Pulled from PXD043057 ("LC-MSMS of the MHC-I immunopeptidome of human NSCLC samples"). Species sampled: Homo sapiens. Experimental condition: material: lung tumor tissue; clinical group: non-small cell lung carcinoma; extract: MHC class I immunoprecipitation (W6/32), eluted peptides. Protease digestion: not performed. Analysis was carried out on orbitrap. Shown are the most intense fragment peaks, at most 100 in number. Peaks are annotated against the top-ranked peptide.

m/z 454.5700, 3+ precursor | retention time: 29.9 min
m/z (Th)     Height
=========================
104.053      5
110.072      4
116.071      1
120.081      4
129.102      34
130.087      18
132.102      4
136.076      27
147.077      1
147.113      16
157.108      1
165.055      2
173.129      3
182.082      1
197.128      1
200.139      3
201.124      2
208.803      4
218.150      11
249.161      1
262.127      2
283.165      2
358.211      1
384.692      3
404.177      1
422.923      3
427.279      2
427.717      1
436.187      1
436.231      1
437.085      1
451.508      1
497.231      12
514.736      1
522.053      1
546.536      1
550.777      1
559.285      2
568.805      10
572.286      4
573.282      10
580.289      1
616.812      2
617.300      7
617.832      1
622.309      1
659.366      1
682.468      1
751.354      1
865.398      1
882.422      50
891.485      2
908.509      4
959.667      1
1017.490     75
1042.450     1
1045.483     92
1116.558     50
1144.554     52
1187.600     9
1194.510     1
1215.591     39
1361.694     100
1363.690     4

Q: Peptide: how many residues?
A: Length: 10 residues.

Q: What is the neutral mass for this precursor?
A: The expression (m/z − 1.00728) × 3 evaluates to 1360.688 Da.

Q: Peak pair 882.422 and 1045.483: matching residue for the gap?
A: Between the peaks lies a gap of 163.061, matching tyrosine (Y), for which the residue mass is 163.063.

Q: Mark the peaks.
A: y(1) (147.11), y(2) (218.15), b(2)^2 (157.11), b(5)^2 (384.69), b(6) (882.42), b(7) (1045.48), b(8) (1144.55), b(9) (1215.59), y(1)-18 (129.10), y(1)-17 (130.09), y(2)-18 (200.14), y(2)-17 (201.12), b(4)-17 (622.31), b(5)-17 (751.35), b(6)-17 (865.40), b(7)-17^2 (514.74), a(7) (1017.49), a(8) (1116.56), a(9) (1187.60), precursor (1361.69), Imm-Y (136.08)

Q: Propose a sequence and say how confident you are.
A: RRYYENYVAK [0.99]